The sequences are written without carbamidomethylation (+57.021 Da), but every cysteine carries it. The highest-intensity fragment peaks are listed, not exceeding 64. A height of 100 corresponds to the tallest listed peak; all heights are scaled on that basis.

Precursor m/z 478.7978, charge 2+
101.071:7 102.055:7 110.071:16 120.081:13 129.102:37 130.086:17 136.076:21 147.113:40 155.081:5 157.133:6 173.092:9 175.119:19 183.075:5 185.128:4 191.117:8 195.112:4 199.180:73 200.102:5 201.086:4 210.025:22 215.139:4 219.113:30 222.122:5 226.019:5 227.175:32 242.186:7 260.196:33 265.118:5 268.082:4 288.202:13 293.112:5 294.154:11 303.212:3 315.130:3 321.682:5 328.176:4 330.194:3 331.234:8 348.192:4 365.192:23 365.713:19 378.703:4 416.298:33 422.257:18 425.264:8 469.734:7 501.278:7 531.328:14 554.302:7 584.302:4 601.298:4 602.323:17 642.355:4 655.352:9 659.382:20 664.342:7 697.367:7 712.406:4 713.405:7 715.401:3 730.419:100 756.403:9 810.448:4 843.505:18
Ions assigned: [(147.113, "y1"), (303.212, "y2"), (416.298, "y3"), (531.328, "y4"), (659.382, "y5"), (330.194, "y5++"), (730.419, "y6"), (365.713, "y6++"), (843.505, "y7"), (422.257, "y7++"), (227.175, "b2"), (129.102, "y1-H2O"), (130.086, "y1-NH3"), (642.355, "y5-NH3"), (321.682, "y5-NH3++"), (712.406, "y6-H2O"), (199.180, "a2"), (157.133, "internal LA-CO"), (185.128, "internal LA"), (200.102, "internal AQ"), (315.130, "internal AQD"), (101.071, "imm(Q)")]
Candidate: LLAQDIRK
Reliability: 99%
Alternatives: none close
Modified residues: none
Chemical formula: C42H77N13O12
Calculated mass: 955.5815 Da
Intensity explained: 54%
From protein: Epoxide hydrolase 1 (Ephx1, Q9D379)
Taxon: Mus musculus
Stretches of unproven order: none

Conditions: Taxon: Mus musculus. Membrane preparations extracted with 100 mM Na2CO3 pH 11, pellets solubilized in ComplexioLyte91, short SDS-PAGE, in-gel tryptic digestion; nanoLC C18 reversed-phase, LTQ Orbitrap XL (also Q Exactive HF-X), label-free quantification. The sample: genotype: wild type; material: lung; extract: integral membrane fraction (carbonate-extracted); time: adult. Proteolysis: trypsin.